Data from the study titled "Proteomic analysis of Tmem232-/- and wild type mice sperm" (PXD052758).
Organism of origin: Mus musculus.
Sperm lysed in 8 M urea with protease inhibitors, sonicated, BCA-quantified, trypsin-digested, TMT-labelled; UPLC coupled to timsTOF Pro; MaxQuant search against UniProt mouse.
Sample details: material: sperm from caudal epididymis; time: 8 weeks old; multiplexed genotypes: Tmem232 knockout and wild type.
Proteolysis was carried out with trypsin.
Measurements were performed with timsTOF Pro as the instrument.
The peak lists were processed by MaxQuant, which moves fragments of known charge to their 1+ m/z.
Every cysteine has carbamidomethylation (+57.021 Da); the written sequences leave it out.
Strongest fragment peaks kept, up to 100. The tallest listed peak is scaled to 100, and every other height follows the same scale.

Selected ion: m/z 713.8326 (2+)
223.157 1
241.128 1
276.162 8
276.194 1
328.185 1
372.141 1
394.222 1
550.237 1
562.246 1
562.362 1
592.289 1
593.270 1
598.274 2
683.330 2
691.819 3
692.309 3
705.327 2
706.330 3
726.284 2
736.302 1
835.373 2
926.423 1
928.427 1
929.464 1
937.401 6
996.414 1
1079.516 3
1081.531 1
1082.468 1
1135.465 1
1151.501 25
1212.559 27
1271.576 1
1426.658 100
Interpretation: VDILENQAMDTR with a sodium ion in place of a proton (+21.982 Da); the site is not settled (confidence 90%)
Taxon: Mus musculus | Observed mass: 1425.651 Da
Fragment ions: 276.162 [y2] | 593.270 [y5] | 835.373 [y7] | 550.237 [y9 2+] | 1212.559 [y10] | 328.185 [b3] | 592.289 [b5] | 706.330 [b6] | 1151.501 [b10] | 1082.468 [y9-NH3] | 598.274 [y10-NH3 2+] | 705.327 [parent-NH3 2+] | 1426.658 [parent]